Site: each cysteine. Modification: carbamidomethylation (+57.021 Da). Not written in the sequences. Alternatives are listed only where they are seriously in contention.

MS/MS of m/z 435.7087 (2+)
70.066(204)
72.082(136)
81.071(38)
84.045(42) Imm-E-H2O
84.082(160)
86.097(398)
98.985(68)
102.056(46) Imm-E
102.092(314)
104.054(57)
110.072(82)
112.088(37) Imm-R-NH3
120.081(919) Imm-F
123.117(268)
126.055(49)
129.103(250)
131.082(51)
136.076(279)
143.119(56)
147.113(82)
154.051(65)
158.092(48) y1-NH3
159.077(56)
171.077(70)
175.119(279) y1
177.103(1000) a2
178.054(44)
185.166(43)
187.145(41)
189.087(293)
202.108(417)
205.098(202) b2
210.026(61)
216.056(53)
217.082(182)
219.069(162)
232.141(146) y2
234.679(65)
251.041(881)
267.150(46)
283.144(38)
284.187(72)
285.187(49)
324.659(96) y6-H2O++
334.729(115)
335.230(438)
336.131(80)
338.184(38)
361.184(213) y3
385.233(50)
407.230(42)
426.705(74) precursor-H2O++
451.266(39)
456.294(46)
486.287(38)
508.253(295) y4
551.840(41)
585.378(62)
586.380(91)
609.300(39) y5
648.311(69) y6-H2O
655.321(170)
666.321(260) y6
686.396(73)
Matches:
* GFGTFEGR (prob. 0.99)
PTMs: none; Chemical formula: C39H55N11O12; Calculated monoisotopic mass: 869.4032 Da; Intensity explained: 37%; Cleavages seen: 6 of 7; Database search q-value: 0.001; Organism: Ectocarpus siliculosus; Cleavage: one end was not made by the enzyme; Residues whose order the peaks leave open: G1-F2

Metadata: Sample organism: Ectocarpus siliculosus. Conditions of this sample: strain: Ec32; material: histones from isolated nuclei; extract: acid-extracted histones, SDS-PAGE gel band, protease digest. Proteins were digested with trypsin. Spectra were acquired by HCD fragmentation; the instrument was Q Exactive HF-X.